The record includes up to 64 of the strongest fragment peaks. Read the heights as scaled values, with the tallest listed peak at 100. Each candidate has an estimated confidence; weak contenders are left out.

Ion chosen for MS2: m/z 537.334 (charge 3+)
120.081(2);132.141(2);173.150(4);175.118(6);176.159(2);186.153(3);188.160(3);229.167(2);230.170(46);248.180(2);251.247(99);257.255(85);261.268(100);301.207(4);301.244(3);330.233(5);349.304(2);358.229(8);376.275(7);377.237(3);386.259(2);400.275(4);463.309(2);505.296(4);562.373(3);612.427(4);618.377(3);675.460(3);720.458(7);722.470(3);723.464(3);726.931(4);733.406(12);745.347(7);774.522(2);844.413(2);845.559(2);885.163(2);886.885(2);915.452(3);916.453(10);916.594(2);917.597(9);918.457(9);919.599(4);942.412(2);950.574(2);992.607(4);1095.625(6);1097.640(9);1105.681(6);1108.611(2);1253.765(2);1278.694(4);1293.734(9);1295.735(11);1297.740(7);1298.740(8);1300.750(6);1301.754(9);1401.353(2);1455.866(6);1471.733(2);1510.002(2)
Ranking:
1. (+229.16)-QFLDSGK(+229.16)K(+229.16), probability 90%
PTMs: a TMT 6/10/11-plex tag on the N-terminus, a TMT 6/10/11-plex tag on K7 and a TMT 6/10/11-plex tag on K8
Formula: C65[13C]12H127N14[15N]3O19
Monoisotopic mass: 1608.9808 Da
Cleavages seen: 5 of 7
Protein match: UTP--glucose-1-phosphate uridylyltransferase (MGAL_10B071031, A0A8B6ET33)
Location: 250-257
Protein's organism: Mytilus galloprovincialis
Precursor neutral mass: 1608.980 Da
Order taken from the database: S5-K7
Peak annotations: 120.081 (immonium F) | 230.170 (tag ion) | 330.233 (a1) | 358.229 (b1) | 376.275 (y1) | 505.296 (b2) | 618.377 (b3) | 733.406 (b4) | 992.607 (y5) | 1105.681 (y6)

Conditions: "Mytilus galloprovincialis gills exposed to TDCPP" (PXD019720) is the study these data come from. The specimen is from Mytilus galloprovincialis. Sample conditions: run type: fraction series; material: gills; mixed conditions: control, solvent control (acetone) and TDCPP 10 µg/L at 7 and 28 days; extract: high pH reversed-phase peptide fraction; fraction: fraction 7. Protein cleavage by trypsin. Acquisition instrument: LTQ Orbitrap Elite.